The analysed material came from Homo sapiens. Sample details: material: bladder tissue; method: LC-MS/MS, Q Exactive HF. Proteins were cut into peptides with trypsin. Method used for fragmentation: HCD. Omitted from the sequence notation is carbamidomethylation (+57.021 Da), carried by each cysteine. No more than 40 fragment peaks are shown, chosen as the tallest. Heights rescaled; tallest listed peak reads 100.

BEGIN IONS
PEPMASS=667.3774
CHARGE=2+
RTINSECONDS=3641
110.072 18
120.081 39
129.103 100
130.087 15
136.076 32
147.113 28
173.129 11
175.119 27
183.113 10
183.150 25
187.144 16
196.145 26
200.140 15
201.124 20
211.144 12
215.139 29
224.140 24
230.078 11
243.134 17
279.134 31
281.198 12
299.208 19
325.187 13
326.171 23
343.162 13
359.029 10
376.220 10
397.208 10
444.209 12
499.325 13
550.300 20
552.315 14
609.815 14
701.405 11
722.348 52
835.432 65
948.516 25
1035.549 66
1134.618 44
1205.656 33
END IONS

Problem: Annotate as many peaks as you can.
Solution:
* 120.08 = Imm-F
* 173.13 = internal SI-CO
* 175.12 = y1
* 183.11 = b2-NH3
* 200.14 = b2
* 201.12 = internal SI
* 281.20 = b3-H2O
* 299.21 = b3
* 499.33 = b5
* 550.30 = y4
* 722.35 = y6
* 835.43 = y7
* 948.52 = y8
* 1035.55 = y9
* 1134.62 = y10
* 1205.66 = y11

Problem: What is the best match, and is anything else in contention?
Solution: KAVSILGDEVFR (0.99)

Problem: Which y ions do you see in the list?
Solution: y1, y4, y6, y7, y8, y9, y10 and y11.

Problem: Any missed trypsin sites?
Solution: 1 skipped, after K1.

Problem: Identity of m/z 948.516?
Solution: The ion y8 gives the peak at m/z 948.516; it corresponds to the last 8 residues (ILGDEVFR), charge 1+.